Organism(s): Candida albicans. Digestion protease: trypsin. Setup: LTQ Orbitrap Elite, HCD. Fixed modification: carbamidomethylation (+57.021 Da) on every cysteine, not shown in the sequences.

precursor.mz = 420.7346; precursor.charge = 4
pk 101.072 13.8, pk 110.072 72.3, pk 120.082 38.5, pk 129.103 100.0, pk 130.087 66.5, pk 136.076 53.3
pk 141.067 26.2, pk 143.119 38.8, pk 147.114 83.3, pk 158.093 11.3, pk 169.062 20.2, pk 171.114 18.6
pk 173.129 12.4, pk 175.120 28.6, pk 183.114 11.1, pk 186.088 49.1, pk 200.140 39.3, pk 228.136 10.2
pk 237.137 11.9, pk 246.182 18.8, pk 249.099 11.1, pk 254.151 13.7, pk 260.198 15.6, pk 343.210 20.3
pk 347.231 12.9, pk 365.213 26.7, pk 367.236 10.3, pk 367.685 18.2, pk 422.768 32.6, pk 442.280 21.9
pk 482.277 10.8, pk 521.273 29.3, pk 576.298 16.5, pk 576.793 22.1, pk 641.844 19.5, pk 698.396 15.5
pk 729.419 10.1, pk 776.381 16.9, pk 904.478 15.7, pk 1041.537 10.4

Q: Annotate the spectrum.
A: y1 147.114, y2 246.182, y3 347.231, y7 776.381, y8 904.478, y9 1041.537, y9 2+ 521.273, y11 2+ 641.844, b2 171.114, y1-H2O 129.103, y1-NH3 130.087, y10-H2O 2+ 576.298, y10-NH3 2+ 576.793, a2 143.119, internal AN-CO 158.093, internal AN 186.088, internal NL-CO 200.140, internal NL 228.136, Imm-Q 101.072, Imm-H 110.072

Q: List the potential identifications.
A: VANLLQHKDENATVK, probability 99%